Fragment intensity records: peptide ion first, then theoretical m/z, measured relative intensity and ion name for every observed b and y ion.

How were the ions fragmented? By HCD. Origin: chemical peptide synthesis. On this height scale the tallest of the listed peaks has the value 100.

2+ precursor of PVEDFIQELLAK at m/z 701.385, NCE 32
147.113	18	y1
197.128	91	b2
218.150	31	y2
326.171	34	b3
331.234	20	y3
441.198	37	b4
444.318	21	y4
573.361	16	y5
588.266	22	b5
652.858	1	y11++
814.503	29	y7
829.409	7	b7
958.452	18	b8
961.572	24	y8
1071.536	9	b9
1076.599	37	y9
1184.620	2	b10
1205.641	100	y10
1304.710	27	y11

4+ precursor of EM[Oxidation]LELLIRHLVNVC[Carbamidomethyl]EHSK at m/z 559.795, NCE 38
147.113	20	y1
234.145	41	y2
277.085	25	b2
371.204	57	y3
380.176	9	y6++
390.169	10	b3
437.198	25	y7++
500.246	29	y4
507.786	3	b8++
576.316	10	b9++
632.858	4	b10++
660.277	100	y5
689.854	10	y11++
746.396	20	y12++
759.345	35	y6
802.938	33	y13++
859.480	26	y14++
873.388	68	y7
924.001	13	y15++
972.457	16	y8

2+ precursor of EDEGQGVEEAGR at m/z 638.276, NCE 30
175.119	3	y1
232.140	11	y2
245.077	14	b2
303.178	17	y3
374.119	6	b3
423.209	2	y8++
431.141	2	b4
432.220	19	y4
451.720	1	y9++
559.199	4	b5
561.263	59	y5
616.221	2	b6
660.331	16	y6
717.353	100	y7
845.411	11	y8
902.433	32	y9
1031.475	9	y10
1146.502	1	y11

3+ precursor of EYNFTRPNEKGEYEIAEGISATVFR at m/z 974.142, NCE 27
680.373	50	y6
733.339	17	b12++
811.373	33	b6
850.478	83	y8
879.392	33	b14++
935.934	33	b15++
971.453	17	b16++
979.521	67	y9
1035.974	17	b17++
1050.558	100	y10
1163.642	33	y11
1292.684	17	y12

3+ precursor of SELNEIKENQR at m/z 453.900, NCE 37
175.119	16	y1
217.082	45	b2
303.178	9	y2
330.166	1	b3
337.683	19	y5++
394.225	13	y6++
417.220	38	y3
458.746	4	y7++
515.767	20	y8++
546.263	85	y4
572.309	12	y9++
674.358	100	y5
787.442	46	y6
916.485	22	y7
1030.528	10	y8